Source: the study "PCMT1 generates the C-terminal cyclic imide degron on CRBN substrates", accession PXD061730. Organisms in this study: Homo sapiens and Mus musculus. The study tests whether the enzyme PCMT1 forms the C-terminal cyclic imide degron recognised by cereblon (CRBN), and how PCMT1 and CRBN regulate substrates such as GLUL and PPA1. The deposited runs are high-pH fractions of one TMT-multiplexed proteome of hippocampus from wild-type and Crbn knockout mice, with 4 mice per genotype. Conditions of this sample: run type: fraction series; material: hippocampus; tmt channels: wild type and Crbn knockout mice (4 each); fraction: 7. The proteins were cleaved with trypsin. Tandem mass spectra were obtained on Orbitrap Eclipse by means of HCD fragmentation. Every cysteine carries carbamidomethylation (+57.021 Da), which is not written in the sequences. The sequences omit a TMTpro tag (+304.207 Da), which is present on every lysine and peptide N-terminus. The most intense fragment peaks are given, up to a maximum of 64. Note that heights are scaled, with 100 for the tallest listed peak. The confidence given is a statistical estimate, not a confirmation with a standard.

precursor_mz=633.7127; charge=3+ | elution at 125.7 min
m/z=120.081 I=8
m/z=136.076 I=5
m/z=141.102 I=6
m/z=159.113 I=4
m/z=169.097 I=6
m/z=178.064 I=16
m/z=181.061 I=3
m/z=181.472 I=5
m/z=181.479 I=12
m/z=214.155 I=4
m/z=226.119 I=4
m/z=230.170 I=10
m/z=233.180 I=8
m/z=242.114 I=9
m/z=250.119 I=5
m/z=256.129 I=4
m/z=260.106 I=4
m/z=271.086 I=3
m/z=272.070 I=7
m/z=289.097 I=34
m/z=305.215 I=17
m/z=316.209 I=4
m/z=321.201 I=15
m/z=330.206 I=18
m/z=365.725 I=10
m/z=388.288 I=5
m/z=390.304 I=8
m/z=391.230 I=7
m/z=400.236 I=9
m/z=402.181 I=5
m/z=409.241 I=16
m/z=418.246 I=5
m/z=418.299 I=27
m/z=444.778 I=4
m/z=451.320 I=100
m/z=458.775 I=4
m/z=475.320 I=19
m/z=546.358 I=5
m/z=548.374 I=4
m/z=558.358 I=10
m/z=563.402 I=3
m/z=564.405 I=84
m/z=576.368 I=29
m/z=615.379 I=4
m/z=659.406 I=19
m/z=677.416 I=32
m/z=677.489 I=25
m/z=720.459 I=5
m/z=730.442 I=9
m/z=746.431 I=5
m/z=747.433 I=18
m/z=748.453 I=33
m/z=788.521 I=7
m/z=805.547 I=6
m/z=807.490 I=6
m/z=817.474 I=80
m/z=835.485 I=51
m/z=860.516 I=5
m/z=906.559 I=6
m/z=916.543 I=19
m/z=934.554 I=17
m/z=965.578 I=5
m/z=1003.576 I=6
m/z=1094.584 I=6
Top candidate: LGTTASVCQLLK
How sure: 0.99
Close rivals: none
Molecular formula: C71[13C]14H149N17[15N]4O24S | Matched intensity: 72% | Backbone bonds with an ion: 11 of 11
Assigned peaks:
* 260.11 = internal VC
* 289.10 = internal CQ
* 305.22 = intact tag
* 390.30 = a1
* 402.18 = internal CQL
* 418.30 = b1
* 451.32 = y1
* 475.32 = b2
* 548.37 = a3
* 558.36 = b3-H2O
* 564.41 = y2
* 576.37 = b3
* 659.41 = b4-H2O
* 677.42 = b4
* 677.49 = y3
* 720.46 = a5
* 730.44 = b5-H2O
* 748.45 = b5
* 788.52 = y4-NH3
* 805.55 = y4
* 807.49 = a6
* 817.47 = b6-H2O
* 835.49 = b6
* 906.56 = a7
* 916.54 = b7-H2O
* 934.55 = b7
* 965.58 = y5
* 1094.58 = b8